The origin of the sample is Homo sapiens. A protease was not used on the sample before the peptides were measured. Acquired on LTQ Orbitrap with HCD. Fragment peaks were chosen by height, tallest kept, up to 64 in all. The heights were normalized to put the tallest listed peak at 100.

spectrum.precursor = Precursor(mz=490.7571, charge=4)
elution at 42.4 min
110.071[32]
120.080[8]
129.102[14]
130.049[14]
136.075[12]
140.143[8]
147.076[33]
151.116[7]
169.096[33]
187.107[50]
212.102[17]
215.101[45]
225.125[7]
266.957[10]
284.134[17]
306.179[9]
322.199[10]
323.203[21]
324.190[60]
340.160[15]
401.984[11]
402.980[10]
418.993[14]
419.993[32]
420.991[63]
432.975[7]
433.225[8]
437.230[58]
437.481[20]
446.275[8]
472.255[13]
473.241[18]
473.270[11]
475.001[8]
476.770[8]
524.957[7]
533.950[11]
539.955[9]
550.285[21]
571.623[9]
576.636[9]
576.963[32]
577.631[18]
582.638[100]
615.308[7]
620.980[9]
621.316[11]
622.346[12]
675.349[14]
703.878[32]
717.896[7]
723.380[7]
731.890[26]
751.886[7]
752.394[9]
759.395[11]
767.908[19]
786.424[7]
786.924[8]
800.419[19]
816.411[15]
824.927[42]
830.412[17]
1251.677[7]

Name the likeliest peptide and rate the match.
VDPNQYYKIRSQAIHQ
Reliability: near certain

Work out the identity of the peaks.
Imm-H at 110.071 | y1-NH3 at 130.049 | Imm-Y at 136.075 | y1 at 147.076 | a2 at 187.107 | internal PN at 212.102 | b2 at 215.101 | y2 at 284.134 | internal PNQ at 340.160 | y14 4+ at 437.230 | y14 4+ 13C at 437.481 | y8 2+ at 476.770 | y13 3+ at 550.285 | y14 3+ at 582.638 | y15 3+ at 620.980 | y15 3+ 13C at 621.316 | y10 2+ at 622.346 | y11 2+ at 703.878 | y12-NH3 2+ at 759.395 | y12 2+ at 767.908 | y13-NH3 2+ at 816.411 | y13 2+ at 824.927